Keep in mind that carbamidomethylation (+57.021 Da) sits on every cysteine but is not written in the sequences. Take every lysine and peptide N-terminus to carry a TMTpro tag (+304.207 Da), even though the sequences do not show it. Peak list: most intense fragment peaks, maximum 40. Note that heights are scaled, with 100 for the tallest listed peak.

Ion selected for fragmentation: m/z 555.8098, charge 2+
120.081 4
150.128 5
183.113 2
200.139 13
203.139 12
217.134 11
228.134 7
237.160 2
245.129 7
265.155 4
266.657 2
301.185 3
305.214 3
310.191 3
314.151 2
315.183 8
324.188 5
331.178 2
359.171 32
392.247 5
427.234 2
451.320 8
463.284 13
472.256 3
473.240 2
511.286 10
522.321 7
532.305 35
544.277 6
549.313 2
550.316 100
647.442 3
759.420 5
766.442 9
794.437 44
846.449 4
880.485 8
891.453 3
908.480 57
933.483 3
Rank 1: SASPFNLA (prob. 0.98)
Molecular formula: C44[13C]7H80N10[15N]2O15 | Monoisotopic mass: 1109.6042 Da | Intensity explained: 83% | Protein: Proteasome adapter and scaffold protein ECM29 (Ecpas, Q6PDI5) | Residues: 151-158 | Protein's organism: Mus musculus | Observed mass: 1109.605 Da
Interpreted peaks: {"203.139": "y_2", "392.247": "b_1", "463.284": "b_2", "550.316": "b_3", "794.437": "b_5", "908.480": "b_6", "544.277": "y_5-NH3", "532.305": "b_3-H2O", "891.453": "b_6-NH3", "522.321": "a_3", "766.442": "a_5", "880.485": "a_6", "200.139": "int(NL-CO)", "217.134": "int(PF-CO)", "228.134": "int(NL)", "245.129": "int(PF)", "359.171": "int(PFN)", "472.256": "int(PFNL)", "120.081": "F immonium", "305.214": "whole tag"}

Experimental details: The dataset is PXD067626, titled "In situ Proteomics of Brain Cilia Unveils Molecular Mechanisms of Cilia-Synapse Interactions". The sample was taken from Mus musculus. Sample details: extract: streptavidin-enriched biotinylated proteins; fraction: fraction 7. Proteolysis was carried out with trypsin. The experiment used HCD for fragmentation.